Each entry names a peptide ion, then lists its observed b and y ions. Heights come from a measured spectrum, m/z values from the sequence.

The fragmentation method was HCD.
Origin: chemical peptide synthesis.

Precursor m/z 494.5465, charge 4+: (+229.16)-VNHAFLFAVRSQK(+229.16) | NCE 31
{290.674, 69%} b(3)++,{326.192, 45%} b(4)++
{329.239, 3%} b(1)+,{374.237, 1%} y(4)++
{376.276, 10%} y(1)+,{399.727, 21%} b(5)++
{423.772, 5%} y(5)++,{442.269, 3%} y(9)+++
{443.282, 32%} b(2)+,{456.269, 6%} b(6)++
{459.290, 14%} y(6)++,{511.635, 1%} y(11)+++
{532.824, 54%} y(7)++,{565.321, 2%} b(8)++
{580.340, 16%} b(3)+,{589.366, 58%} y(8)++
{591.366, 5%} y(3)+,{651.378, 5%} b(4)+
{662.901, 100%} y(9)++,{698.419, 28%} y(10)++
{798.446, 2%} b(5)+

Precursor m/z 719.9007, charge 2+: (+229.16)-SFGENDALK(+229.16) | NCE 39
{317.202, 63%} b(1)+,{376.276, 99%} y(1)+
{464.271, 25%} b(2)+,{489.360, 35%} y(2)+
{521.292, 15%} b(3)+,{560.397, 95%} y(3)+
{650.335, 31%} b(4)+,{675.424, 18%} y(4)+
{764.378, 18%} b(5)+,{789.467, 19%} y(5)+
{879.405, 100%} b(6)+,{918.509, 7%} y(6)+
{950.442, 37%} b(7)+,{975.531, 17%} y(7)+
{1063.526, 19%} b(8)+,{1122.599, 11%} y(8)+

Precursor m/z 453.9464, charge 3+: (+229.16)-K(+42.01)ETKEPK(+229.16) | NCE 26
{237.168, 14%} y(2)++,{365.737, 2%} y(4)++
{376.276, 10%} y(1)+,{379.734, 32%} b(4)++
{444.255, 54%} b(5)++,{473.328, 100%} y(2)+
{602.371, 13%} y(3)+,{887.504, 3%} b(5)+

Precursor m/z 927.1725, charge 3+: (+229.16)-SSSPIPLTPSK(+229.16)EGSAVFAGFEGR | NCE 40
{175.119, 29%} y(1)+,{232.140, 46%} y(2)+
{317.202, 37%} b(1)+,{361.183, 5%} y(3)+
{404.234, 42%} b(2)+,{491.266, 100%} b(3)+
{508.251, 6%} y(4)+,{565.273, 16%} y(5)+
{588.319, 11%} b(4)+,{636.310, 15%} y(6)+
{701.403, 95%} b(5)+,{783.378, 15%} y(7)+
{792.423, 4%} y(13)++,{798.456, 7%} b(6)+
{882.447, 9%} y(8)+,{884.465, 17%} y(15)++
{911.540, 17%} b(7)+,{914.017, 6%} b(14)++
{934.989, 5%} y(16)++,{949.535, 5%} b(15)++
{953.484, 9%} y(9)+,{1012.588, 11%} b(8)+
{1040.057, 13%} y(18)++,{1097.537, 35%} y(11)+
{1226.580, 14%} y(12)+,{1767.923, 16%} y(15)+

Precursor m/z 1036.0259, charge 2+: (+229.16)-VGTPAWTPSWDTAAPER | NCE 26
{175.119, 19%} y(1)+,{329.239, 43%} b(1)+
{386.260, 12%} b(2)+,{401.214, 14%} y(3)+
{472.251, 5%} y(4)+,{487.308, 100%} b(3)+
{543.289, 3%} y(5)+,{644.336, 81%} y(6)+
{655.398, 20%} b(5)+,{759.363, 5%} y(7)+
{792.876, 7%} y(14)++,{841.477, 26%} b(6)+
{942.525, 39%} b(7)+,{1129.527, 32%} y(10)+
{1230.575, 15%} y(11)+,{1416.654, 5%} y(12)+
{1427.716, 18%} b(11)+,{1584.744, 22%} y(14)+
{1670.838, 5%} b(14)+

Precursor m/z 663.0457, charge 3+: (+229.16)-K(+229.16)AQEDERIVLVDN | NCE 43
{133.061, 34%} y(1)+,{248.088, 19%} y(2)+
{294.218, 19%} b(1)++,{329.736, 14%} b(2)++
{393.766, 21%} b(3)++,{458.287, 21%} b(4)++
{515.800, 100%} b(5)++,{580.322, 31%} b(6)++
{587.428, 15%} b(1)+,{658.372, 22%} b(7)++
{672.393, 4%} y(6)+,{714.914, 7%} b(8)++
{764.448, 14%} b(9)++,{786.524, 3%} b(3)+
{820.990, 5%} b(10)++,{828.494, 2%} y(7)+
{957.536, 9%} y(8)+,{1030.593, 11%} b(5)+
{1159.636, 3%} b(6)+

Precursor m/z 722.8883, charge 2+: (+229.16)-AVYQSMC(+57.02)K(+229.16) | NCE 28
{301.207, 50%} b(1)+,{376.276, 13%} y(1)+
{400.276, 57%} b(2)+,{536.306, 20%} y(2)+
{563.339, 26%} b(3)+,{667.347, 10%} y(3)+
{691.398, 100%} b(4)+,{754.379, 41%} y(4)+
{778.430, 11%} b(5)+,{882.438, 21%} y(5)+
{909.470, 6%} b(6)+,{1045.501, 50%} y(6)+
{1069.501, 5%} b(7)+,{1144.569, 20%} y(7)+

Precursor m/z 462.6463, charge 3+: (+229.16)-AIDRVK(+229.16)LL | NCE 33
{132.102, 12%} y(1)+,{245.186, 11%} y(2)+
{343.213, 23%} b(4)++,{392.748, 2%} b(5)++
{414.291, 14%} b(2)+,{429.310, 100%} y(5)++
{486.824, 4%} y(6)++,{529.318, 57%} b(3)+
{602.444, 22%} y(3)+,{701.512, 13%} y(4)+

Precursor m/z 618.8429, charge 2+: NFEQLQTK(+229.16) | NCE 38
{262.119, 59%} b(2)+,{376.276, 73%} y(1)+
{391.161, 42%} b(3)+,{477.323, 100%} y(2)+
{519.220, 8%} b(4)+,{605.382, 92%} y(3)+
{632.304, 3%} b(5)+,{718.466, 57%} y(4)+
{846.525, 26%} y(5)+,{975.567, 13%} y(6)+

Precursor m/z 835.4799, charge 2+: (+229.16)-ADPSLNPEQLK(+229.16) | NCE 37
{301.207, 16%} b(1)+,{376.276, 25%} y(1)+
{416.234, 100%} b(2)+,{489.360, 12%} y(2)+
{513.287, 2%} b(3)+,{600.319, 8%} b(4)+
{617.418, 10%} y(3)+,{713.403, 7%} b(5)+
{746.461, 2%} y(4)+,{827.446, 14%} b(6)+
{843.514, 23%} y(5)+,{957.557, 5%} y(6)+
{1053.541, 3%} b(8)+,{1070.641, 2%} y(7)+
{1157.673, 1%} y(8)+,{1181.600, 2%} b(9)+
{1254.725, 12%} y(9)+,{1294.684, 1%} b(10)+
{1369.752, 1%} y(10)+

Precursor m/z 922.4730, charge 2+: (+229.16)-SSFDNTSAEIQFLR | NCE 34
{175.119, 65%} y(1)+,{317.202, 35%} b(1)+
{404.234, 28%} b(2)+,{435.271, 10%} y(3)+
{551.303, 23%} b(3)+,{563.330, 15%} y(4)+
{666.330, 100%} b(4)+,{676.414, 34%} y(5)+
{780.373, 24%} b(5)+,{876.494, 8%} y(7)+
{881.420, 14%} b(6)+,{963.526, 19%} y(8)+
{968.452, 19%} b(7)+,{1039.489, 19%} b(8)+
{1064.573, 12%} y(9)+,{1168.532, 40%} b(9)+
{1178.616, 62%} y(10)+,{1281.616, 19%} b(10)+
{1293.643, 14%} y(11)+,{1409.675, 8%} b(11)+
{1527.744, 11%} y(13)+

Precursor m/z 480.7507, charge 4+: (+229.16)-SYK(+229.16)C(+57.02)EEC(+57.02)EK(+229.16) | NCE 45
{317.202, 2%} b(1)+,{376.276, 100%} y(1)+
{419.265, 73%} b(3)++,{480.266, 31%} b(2)+
{499.281, 16%} b(4)++,{505.318, 52%} y(2)+
{563.802, 13%} b(5)++,{628.323, 7%} b(6)++
{665.349, 32%} y(3)+,{794.392, 5%} y(4)+